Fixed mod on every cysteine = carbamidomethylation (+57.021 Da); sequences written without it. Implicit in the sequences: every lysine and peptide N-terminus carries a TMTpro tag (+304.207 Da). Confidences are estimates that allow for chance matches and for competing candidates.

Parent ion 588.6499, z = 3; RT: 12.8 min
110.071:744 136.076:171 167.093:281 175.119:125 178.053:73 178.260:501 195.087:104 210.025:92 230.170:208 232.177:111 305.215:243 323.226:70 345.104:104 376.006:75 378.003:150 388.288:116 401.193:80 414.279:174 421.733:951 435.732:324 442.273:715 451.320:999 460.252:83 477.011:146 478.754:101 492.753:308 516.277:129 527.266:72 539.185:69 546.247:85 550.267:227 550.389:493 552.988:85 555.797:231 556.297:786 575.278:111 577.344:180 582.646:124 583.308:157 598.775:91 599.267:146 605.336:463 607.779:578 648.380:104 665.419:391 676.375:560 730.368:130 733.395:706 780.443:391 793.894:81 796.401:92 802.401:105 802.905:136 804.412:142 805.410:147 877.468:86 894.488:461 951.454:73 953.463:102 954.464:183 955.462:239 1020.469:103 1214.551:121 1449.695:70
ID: HYAGHNDDVK
Estimated probability: 99%
Chemical formula: C65[13C]14H120N18[15N]4O23 | Calculated monoisotopic mass: 1762.9248 Da | Precursor mass error: +1.8 ppm | Cleavages seen: 9 of 9 | Protein: Echinoderm microtubule-associated protein-like 1 (Eml1, Q05BC3) | Taxon: Mus musculus
Assigned peaks:
  451.320 y1
  110.071 immonium H
  442.273 b1
  733.395 b4
  607.779 b8(2+)
  676.375 b3
  550.389 y2
  605.336 b2
  894.488 y5
  780.443 y4
  665.419 y3
  435.732 b5(2+)
  492.753 b6(2+)
  167.093 internal GH-CO
  305.215 tag ion
  550.267 b7(2+)
  577.344 a2
  414.279 a1
  136.076 immonium Y
  599.267 b8-NH3(2+)
  516.277 y6(2+)
  582.646 prec-H2O(3+)
  1214.551 b8
  195.087 internal GH
  648.380 a3
  345.104 internal NDD
  598.775 b8-H2O(2+)

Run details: Species sampled: Mus musculus. Recorded for this sample: material: heart. Digestion enzyme: trypsin. Spectra were acquired by HCD fragmentation; the instrument was Orbitrap Fusion Lumos.